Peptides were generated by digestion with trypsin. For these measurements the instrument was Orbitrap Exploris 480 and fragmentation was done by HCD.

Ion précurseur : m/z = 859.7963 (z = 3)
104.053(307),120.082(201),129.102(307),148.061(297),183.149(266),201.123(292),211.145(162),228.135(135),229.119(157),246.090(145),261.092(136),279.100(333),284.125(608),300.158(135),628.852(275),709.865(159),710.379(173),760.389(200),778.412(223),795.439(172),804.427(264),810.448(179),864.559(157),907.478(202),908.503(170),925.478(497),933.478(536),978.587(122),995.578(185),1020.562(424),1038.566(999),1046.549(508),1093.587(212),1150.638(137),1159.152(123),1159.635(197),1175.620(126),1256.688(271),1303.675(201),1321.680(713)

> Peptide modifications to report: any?
No.

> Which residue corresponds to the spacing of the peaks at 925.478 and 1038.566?
Spacing 113.088 -> leucine or isoleucine (L/I), residue mass 113.084.

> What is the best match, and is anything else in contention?
EVALDLHFIPADPLLEKLGINME
How sure: very high

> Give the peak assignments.
imm(M) (104.053) | imm(F) (120.082) | y1 (148.061) | int(IP-CO) (183.149) | a2 (201.123) | int(IP) (211.145) | int(IN) (228.135) | b2 (229.119) | int(NM) (246.090) | y2-H2O (261.092) | y2 (279.100) | int(PAD) (284.125) | b3 (300.158) | y11^2+ (628.852) | b13^2+ (709.865) | b7-H2O (760.389) | b7 (778.412) | y7 (804.427) | b8-H2O (907.478) | b8 (925.478) | y8 (933.478) | b9-H2O (1020.562) | b9 (1038.566) | y9 (1046.549) | y10 (1159.635) | y11 (1256.688) | b12-H2O (1303.675) | b12 (1321.680)

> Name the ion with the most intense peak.
m/z 1038.566 is assigned as b9, that is, the first 9 residues (EVALDLHFI), charge 1+.